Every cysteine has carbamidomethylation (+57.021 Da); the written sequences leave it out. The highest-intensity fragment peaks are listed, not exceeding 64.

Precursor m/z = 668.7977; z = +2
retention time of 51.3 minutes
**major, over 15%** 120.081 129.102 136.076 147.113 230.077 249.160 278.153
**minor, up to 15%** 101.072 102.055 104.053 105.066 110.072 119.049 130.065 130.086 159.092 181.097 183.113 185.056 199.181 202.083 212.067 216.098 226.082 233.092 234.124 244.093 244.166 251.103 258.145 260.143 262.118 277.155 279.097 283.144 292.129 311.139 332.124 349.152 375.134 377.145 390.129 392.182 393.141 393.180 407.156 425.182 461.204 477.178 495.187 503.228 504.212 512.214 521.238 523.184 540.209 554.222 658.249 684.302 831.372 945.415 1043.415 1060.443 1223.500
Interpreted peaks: 147.113 [y1+]; 278.153 [y2+]; 393.180 [y3+]; 521.238 [y4+]; 684.302 [y5+]; 831.372 [y6+]; 945.415 [y7+]; 1060.443 [y8+]; 1223.500 [y9+]; 277.155 [b2+]; 392.182 [b3+]; 129.102 [y1-H2O+]; 130.086 [y1-NH3+]; 260.143 [y2-H2O+]; 503.228 [y4-H2O+]; 504.212 [y4-NH3+]; 1043.415 [y8-NH3+]; 249.160 [a2+]; 202.083 [DN-CO internal]; 216.098 [QD-CO internal]; 230.077 [DN internal]; 234.124 [NF-CO internal]; 244.093 [QD internal]; 251.103 [YD-CO internal]; 262.118 [NF internal]; 279.097 [YD internal]; 283.144 [FY-CO internal]; 292.129 [YQ internal]; 311.139 [FY internal]; 375.134 [QDM internal]; 377.145 [DNF internal]; 393.141 [YDN internal]; 407.156 [YQD internal]; 425.182 [NFY internal]; 540.209 [YDNF internal]; 554.222 [FYQD internal]; 101.072 [immonium Q]; 104.053 [immonium M]; 120.081 [immonium F]; 136.076 [immonium Y]
Peptide: IYDNFYQDMK (0.99)
Molecular formula: C61H85N13O19S
Backbone bonds with an ion: 9 of 9
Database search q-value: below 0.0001
Protein's organism: Mus musculus
Neutral mass: 1335.581 Da
Order not shown by the fragments: none

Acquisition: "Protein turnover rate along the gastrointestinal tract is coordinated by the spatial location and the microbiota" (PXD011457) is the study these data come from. Species: Mus musculus. Sample details: fraction: SAX fraction pH 3. Proteins were proteolysed with trypsin. The peptide ions were fragmented by HCD.